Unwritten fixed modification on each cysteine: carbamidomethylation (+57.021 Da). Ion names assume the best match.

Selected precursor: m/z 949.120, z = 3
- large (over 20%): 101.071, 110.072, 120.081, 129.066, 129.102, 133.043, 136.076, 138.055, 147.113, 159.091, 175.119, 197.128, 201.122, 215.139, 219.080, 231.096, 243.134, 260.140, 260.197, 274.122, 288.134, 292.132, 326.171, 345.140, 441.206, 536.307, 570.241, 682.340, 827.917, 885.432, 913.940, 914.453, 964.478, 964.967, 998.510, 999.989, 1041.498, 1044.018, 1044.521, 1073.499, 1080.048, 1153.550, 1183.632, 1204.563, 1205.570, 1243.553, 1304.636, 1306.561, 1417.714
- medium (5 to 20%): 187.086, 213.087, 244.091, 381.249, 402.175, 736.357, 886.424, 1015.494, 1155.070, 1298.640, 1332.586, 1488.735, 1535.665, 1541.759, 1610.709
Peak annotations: 147.113 y1 +K | 260.197 y2 +I | 536.307 y4 +EF | 326.171 y5^2 +D | 885.432 y7 +SF | 998.510 y8 +I | 1183.632 y10 +GK | 1298.640 y11 +D | 1541.759 y13 +DQ | 827.917 y14^2 +L | 913.940 y16^2 +GD | 964.478 y17^2 +T | 999.989 y18^2 +A | 1073.499 y19^2 +M(ox) | 243.134 b2 +EI | 129.102 y1-18 | 260.140 y4-17^2 | 1041.498 y19-64^2 | 570.241 b5-17 | 682.340 b6-18 | 215.139 a2 | 345.140 internal TEN | 101.071 immonium Q | 120.081 immonium F
Suggested sequence: EITENLM(ox)ATGDLDQDGKISFDEFIK
Posterior probability: 0.99
Formula: C123H193N29O46S; Theoretical neutral mass: 2844.3375 Da; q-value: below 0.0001; From protein: Plastin-2 (Lcp1, Q61233); Location: 52-76; Protein's organism: Mus musculus; Neutral mass: 2844.338 Da; Residues the ladder does not order: E1-I2, T3-L6, G10-D11, D13-Q14, G16-K17, S19-F20, E22-F23

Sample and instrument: Biological source: Mus musculus. Proteins were cut into peptides with trypsin.